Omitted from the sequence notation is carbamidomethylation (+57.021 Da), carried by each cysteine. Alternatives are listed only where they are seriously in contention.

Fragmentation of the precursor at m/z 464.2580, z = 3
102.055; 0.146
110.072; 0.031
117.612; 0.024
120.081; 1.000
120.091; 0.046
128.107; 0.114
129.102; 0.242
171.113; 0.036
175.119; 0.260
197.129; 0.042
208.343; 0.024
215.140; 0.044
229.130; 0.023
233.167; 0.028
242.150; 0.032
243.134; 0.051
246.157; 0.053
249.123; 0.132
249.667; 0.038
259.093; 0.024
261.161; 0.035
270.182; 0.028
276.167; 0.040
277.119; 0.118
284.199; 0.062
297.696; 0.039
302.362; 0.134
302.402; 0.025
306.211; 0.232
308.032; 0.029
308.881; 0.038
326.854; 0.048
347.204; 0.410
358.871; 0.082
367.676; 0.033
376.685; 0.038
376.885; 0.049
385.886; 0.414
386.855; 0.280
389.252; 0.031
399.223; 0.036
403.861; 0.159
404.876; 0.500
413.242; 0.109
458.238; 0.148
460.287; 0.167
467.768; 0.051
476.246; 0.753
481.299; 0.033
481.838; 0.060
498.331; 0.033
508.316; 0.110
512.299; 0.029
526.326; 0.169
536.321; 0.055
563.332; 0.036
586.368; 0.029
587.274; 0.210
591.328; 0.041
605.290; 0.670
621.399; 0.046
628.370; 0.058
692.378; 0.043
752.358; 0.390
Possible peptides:
* [+42.0106]-LKELIFEETAR, 99%
Molecular formula: C63H103N15O20 | Calculated mass: 1389.7504 Da | Cleavages seen: 9 of 10 | Taxon: Homo sapiens | Order taken from the database: L1-K2
Identified fragments: 175.119: y1 +R, 246.157: y2 +A, 347.204: y3 +T, 476.246: y4 +E, 605.290: y5 +E, 752.358: y6 +F, 376.685: y6^2, 284.199: b2 +[+42.0106]-LK, 413.242: b3 +E, 526.326: b4 +L, 229.130: y2-NH3, 458.238: y4-H2O, 587.274: y5-H2O, 367.676: y6-H2O^2, 508.316: b4-H2O, 621.399: b5-H2O, 128.107: a1, 498.331: a4, 215.140: internal-EL-CO, 233.167: internal-IF-CO, 243.134: internal-EL, 249.123: internal-FE-CO, 259.093: internal-EE, 261.161: internal-IF, 277.119: internal-FE, 102.055: Imm-E, 120.081: Imm-F

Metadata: Sample source (organism): Homo sapiens. Experimental condition: material: cultured breast cancer cells. The protein sample was treated with trypsin for digestion. Ions fragmented via HCD.